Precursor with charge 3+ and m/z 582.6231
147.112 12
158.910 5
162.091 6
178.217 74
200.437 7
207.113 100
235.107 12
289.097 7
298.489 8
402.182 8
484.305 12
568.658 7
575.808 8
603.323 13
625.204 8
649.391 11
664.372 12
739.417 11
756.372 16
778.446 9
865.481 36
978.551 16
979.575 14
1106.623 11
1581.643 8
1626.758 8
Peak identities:
y1 +K: 147.112
y4 +K[+114.0429]FI: 649.391
y5 +E: 778.446
y6 +S: 865.481
y7 +L: 978.551
y8 +Q: 1106.623
y12^2+: 756.372
b2 +SF: 235.107
a2: 207.113
internal C[+57.0215]Q: 289.097
internal C[+57.0215]QL: 402.182
First choice: SFGSTC[+57.0215]QLSEK[+114.0429]FIK
Assignment confidence: near certain, 98%
PTMs: carbamidomethylation on C6 and a diglycine remnant of ubiquitin on K11; Calculated monoisotopic mass: 1744.8454 Da; Backbone bonds with an ion: 7 of 13; Precursor neutral mass: 1744.847 Da; Residues the ladder does not order: S1-F2, G3-C6, K11-I13

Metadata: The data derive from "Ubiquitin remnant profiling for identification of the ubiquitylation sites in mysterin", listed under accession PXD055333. The sample is from Homo sapiens. Sample conditions: strain: HEK293T; material: cells; extract: K-ε-GG ubiquitin remnant peptide enrichment. Digest: trypsin. The instrument was Orbitrap Fusion Lumos, and the fragmentation method was HCD.